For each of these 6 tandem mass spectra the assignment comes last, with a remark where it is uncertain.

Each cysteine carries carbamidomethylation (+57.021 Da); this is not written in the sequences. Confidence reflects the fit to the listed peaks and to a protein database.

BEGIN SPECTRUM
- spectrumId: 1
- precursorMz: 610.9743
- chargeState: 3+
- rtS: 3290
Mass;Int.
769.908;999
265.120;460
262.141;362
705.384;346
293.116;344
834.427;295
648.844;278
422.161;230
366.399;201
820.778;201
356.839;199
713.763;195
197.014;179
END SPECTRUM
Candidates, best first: {"YEELQITAGRHGDSVR": "high"}
Fragment ions: a2+ = 265.12, b2+ = 293.12, b3+ = 422.16, y12++ = 648.84, y13++ = 705.38, y14++ = 769.91, y15++ = 834.43

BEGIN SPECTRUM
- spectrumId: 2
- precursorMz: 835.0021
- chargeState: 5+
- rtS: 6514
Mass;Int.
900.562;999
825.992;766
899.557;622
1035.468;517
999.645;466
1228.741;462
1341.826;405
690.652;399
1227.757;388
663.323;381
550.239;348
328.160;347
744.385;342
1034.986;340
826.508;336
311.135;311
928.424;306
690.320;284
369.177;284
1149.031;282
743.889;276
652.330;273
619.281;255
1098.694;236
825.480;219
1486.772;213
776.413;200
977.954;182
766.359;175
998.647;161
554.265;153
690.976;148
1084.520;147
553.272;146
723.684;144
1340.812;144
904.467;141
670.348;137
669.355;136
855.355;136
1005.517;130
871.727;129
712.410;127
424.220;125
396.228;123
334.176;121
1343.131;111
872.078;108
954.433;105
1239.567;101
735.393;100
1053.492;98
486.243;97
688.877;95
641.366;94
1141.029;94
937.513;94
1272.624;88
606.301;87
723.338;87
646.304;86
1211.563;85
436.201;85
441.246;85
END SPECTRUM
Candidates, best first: {"NHEEEMKDLRNVSTGDVNVEMNAAPGVDLTQLLNNM(+15.99)R at M+1": "high"}
Fragment ions: internal PGVD = 369.18, y3+ = 436.20, y4-CH4SO+ = 486.24, y4+ = 550.24, b16+++ = 619.28, y5-NH3+ = 646.30, y5+ = 663.32, b18+++ = 690.32, b18+++ isotope = 690.65, y6-CH4SO+ = 712.41, b19+++ = 723.34, y13++ = 743.89, y13++ isotope = 744.39, b20+++ = 766.36, y6+ = 776.41, b23+++ = 871.73, y7+ = 904.47, b16++ = 928.42, b17++ = 977.95, y8+ = 1005.52, b18++ = 1034.99, b19++ = 1084.52, b20++ = 1149.03, y13+ = 1486.77

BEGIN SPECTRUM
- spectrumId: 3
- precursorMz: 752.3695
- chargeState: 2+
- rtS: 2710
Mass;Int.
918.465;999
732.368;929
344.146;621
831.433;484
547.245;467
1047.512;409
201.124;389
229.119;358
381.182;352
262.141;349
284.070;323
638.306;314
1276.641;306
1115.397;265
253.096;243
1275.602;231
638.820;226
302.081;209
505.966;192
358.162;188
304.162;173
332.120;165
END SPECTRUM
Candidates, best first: {"VEDLESVGKGGEER": "very high"}
Fragment ions: a2+ = 201.12, b2+ = 229.12, y2+ = 304.16, b3+ = 344.15, internal EDL = 358.16, y5+ = 547.25, y12++ = 638.31, y7+ = 732.37, y8+ = 831.43, y9+ = 918.47, y10+ = 1047.51, y12+ = 1275.60

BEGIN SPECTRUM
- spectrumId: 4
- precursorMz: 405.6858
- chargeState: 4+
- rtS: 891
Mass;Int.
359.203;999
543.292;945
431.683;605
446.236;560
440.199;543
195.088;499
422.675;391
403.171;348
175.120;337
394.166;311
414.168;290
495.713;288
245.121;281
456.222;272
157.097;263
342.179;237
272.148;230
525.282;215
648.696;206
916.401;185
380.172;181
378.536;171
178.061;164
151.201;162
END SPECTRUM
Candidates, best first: {"GHGQHGSGSGQSPSPSR": "very high"}
Fragment ions: y1+ = 175.12, b2+ = 195.09, y2-NH3+ = 245.12, y5++ = 272.15, y3-NH3+ = 342.18, y3+ = 359.20, b4+ = 380.17, b9-H2O++ = 394.17, b9++ = 403.17, b10-H2O++ = 422.68, b10++ = 431.68, y4+ = 446.24, b11++ = 495.71, y5-H2O+ = 525.28, y5+ = 543.29

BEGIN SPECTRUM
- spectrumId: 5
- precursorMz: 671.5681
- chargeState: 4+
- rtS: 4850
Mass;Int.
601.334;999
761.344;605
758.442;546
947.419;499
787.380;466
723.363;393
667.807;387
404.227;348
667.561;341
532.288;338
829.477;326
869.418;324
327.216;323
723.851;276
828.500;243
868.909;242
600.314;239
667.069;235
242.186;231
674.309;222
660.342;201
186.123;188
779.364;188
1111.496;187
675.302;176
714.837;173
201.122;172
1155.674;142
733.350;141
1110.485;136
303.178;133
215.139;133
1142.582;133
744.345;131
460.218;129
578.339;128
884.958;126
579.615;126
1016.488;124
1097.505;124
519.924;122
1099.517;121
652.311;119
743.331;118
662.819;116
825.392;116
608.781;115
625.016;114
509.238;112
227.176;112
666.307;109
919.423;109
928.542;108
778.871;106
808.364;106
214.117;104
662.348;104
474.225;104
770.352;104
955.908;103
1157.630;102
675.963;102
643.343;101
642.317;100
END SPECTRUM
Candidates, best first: {"SRTEAESWYQTKYEELQQTAGR with a sodium ion in place of a proton (+21.982 Da) (unlocalised)": "high"}
Fragment ions: y3+ = 303.18, y4+ = 404.23, b4+ = 474.23, y5+ = 532.29, y14+++ = 579.62, y10++ = 608.78, y6+ = 660.34, precursor-H2O++++ = 667.07, b6+ = 674.31, b16+++ = 675.30, y12-NH3++ = 714.84, y12++ = 723.36, a7+ = 733.35, b7-H2O+ = 743.33, b7+ = 761.34, y13-NH3++ = 778.87, y13++ = 787.38, y14++ = 868.91, y14++ isotope = 869.42, a8+ = 919.42, b8+ = 947.42, b15++ = 955.91, b9+ = 1110.49, b9+ isotope = 1111.50

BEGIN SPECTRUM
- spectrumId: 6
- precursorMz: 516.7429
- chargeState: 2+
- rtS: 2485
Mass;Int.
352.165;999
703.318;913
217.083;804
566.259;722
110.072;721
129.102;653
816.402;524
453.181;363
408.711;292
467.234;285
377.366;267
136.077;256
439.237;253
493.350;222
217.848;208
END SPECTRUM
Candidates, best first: {"SELHLM(+31.99)DR": "moderate"}
Fragment ions: immonium H = 110.07, b2+ = 217.08, y5++ = 352.17, y6++ = 408.71, y3+ = 453.18, b4+ = 467.23, y4+ = 566.26, y5+ = 703.32, y6+ = 816.40

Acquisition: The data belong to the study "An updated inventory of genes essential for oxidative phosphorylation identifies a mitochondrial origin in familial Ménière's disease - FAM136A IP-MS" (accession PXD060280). Derived from Homo sapiens. The digesting enzyme was trypsin. Which instrument and fragmentation? Orbitrap Exploris 480 and HCD.